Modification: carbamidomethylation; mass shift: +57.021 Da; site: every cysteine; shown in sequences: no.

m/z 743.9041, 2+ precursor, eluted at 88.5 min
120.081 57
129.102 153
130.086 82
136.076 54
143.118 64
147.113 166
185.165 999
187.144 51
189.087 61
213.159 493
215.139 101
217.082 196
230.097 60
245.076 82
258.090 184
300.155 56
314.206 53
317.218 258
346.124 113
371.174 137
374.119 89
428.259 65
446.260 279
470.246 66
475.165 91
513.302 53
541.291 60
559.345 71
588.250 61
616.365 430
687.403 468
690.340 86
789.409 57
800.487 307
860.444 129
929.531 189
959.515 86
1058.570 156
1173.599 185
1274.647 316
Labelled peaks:
147.113 y1 +K
317.218 y3 +GL
446.260 y4 +E
559.345 y5 +I
616.365 y6 +G
687.403 y7 +A
800.487 y8 +L
929.531 y9 +E
1058.570 y10 +E
1173.599 y11 +D
1274.647 y12 +T
213.159 b2 +VL
314.206 b3 +T
129.102 y1-H2O
130.086 y1-NH3
185.165 a2
187.144 int. LT-CO
189.087 int. TD-CO
215.139 int. LT
217.082 int. TD
245.076 int. DE
300.155 int. GIE
346.124 int. TDE
374.119 int. DEE
475.165 int. TDEE
Peptide matches:
* VLTDEELAGIEGLK: 0.99
Precursor error: +0.7 ppm
Share of listed intensity explained: 82%
Order not shown by the fragments: V1-L2, G12-L13

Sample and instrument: Multi-omics study (metagenomics, metatranscriptomics, metabolomics and metaproteomics) of fecal microbiomes from people with Parkinson's disease, people with idiopathic REM sleep behaviour disorder (a prodrome of Parkinson's disease) and healthy controls. These runs are label-free metaproteomics of stool samples, aimed at functional differences of the gut microbiome between the groups. Fecal proteins reduced (DTT), alkylated (iodoacetamide), SP3 bead clean-up, trypsin digestion, two peptide elution fractions; nanoLC on Acclaim PepMap C18 coupled via TriVersa NanoMate to Q Exactive HF, full MS 350-1550 m/z at 120,000 resolution, label-free. Conditions of this sample: organism: human gut metagenome; material: feces. Peptides were produced with trypsin as the protease. Source instrument: Q Exactive HF.